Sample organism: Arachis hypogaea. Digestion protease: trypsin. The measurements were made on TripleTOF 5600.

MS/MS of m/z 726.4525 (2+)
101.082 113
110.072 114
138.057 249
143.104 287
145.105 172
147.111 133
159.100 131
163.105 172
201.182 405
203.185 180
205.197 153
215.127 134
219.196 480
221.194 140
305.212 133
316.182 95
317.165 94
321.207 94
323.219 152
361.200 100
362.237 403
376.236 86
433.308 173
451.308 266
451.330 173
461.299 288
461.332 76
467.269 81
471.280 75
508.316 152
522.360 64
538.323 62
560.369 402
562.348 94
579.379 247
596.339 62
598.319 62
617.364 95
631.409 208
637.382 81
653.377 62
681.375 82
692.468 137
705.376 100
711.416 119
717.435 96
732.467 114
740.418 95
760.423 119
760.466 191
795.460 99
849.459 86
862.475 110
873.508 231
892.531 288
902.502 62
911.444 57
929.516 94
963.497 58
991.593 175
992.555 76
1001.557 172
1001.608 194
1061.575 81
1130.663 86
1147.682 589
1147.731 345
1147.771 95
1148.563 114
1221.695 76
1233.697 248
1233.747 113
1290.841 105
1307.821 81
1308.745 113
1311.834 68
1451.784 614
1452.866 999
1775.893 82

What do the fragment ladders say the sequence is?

Taking the precursor at m/z 726.4525 with its charge of 2+, we get a neutral mass of 1450.890 Da.

y series, C-terminal residue first, counted from water plus a proton (19.018):
y2 579.379: +560.361 = a gap (could be K(+304.21) + Q, in either order)
y3 692.468: +113.089 = L/I
y5 892.531: +200.063 = a gap (could be A + E, in either order)
y6 991.593: +99.062 = V
Step from the last y ion to MH+: 460.30 = a gap (could be R, or G + V, after taking off the terminal +304.21, in either order)

b series, N-terminal end first, starting from the mass of a proton (1.007):
b1 362.237: +361.230 = G with the terminal +304.21
b2 461.299: +99.062 = V
b3 560.369: +99.070 = V
b4 631.409: +71.040 = A
b ion 1001.608: +370.199 = a gap (residues unknown)
From the final b ion to the full peptide (MH+, water subtracted): 432.28 = K(+304.21)

b 631.409 plus y 692.468 differs from the neutral mass plus two protons by 129.03 = E
b 1001.608 plus y 579.379 differs from the neutral mass plus two protons by 128.08 = Q

Match = [iTRAQ8plex]-GVVAEIQK[iTRAQ8plex], mass (calc.) = 1450.897 Da. Note that the steps do not separate L from I.

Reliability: near certain
Labelled peaks:
579.379 y2
692.468 y3
892.531 y5
991.593 y6
362.237 b1
461.299 b2
560.369 b3
631.409 b4
1001.608 b7
562.348 y2-NH3
433.308 a2
305.212 cleaved tag